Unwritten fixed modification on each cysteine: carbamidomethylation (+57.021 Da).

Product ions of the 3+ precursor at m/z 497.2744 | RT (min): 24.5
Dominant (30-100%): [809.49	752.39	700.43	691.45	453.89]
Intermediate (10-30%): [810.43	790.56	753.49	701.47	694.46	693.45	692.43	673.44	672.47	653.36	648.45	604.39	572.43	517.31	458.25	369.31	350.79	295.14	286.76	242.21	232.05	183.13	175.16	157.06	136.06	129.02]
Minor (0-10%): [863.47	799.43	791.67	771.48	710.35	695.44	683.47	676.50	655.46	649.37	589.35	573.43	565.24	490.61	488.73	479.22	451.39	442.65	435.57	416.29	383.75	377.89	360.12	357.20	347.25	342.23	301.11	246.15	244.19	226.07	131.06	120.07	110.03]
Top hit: SRLTNQVSSGLTAR (prob. 99%)
Modified residues: none; Elemental formula: C60H108N22O22; Precursor mass error: +0.3 ppm; Intensity explained: 48%; Cleavages seen: 11 of 13; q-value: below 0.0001; Species: Toxoplasma gondii; Measured neutral mass: 1488.801 Da
Fragment ions: 175.16 -> y1+ | 226.07 -> b2-H2O+ | 244.19 -> b2+ | 246.15 -> y2+ | 286.76 -> b5++ | 347.25 -> y3+ | 350.79 -> b6++ | 357.20 -> b3+ | 458.25 -> b4+ | 517.31 -> y5+ | 572.43 -> b5+ or b11++ | 604.39 -> y6+ | 672.47 -> a6+ | 673.44 -> y7-H2O+ | 683.47 -> b6-NH3+ | 691.45 -> y7+ | 692.43 -> y7+ isotope | 700.43 -> b6+ | 701.47 -> b6+ isotope | 790.56 -> y8+ | 791.67 -> y8+ isotope | 799.43 -> b7+

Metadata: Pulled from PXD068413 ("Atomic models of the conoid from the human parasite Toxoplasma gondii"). The sample was obtained from Toxoplasma gondii. Proteins were digested with trypsin. Instrument: Orbitrap Eclipse. Fragment m/z values are accurate only to about 0.5.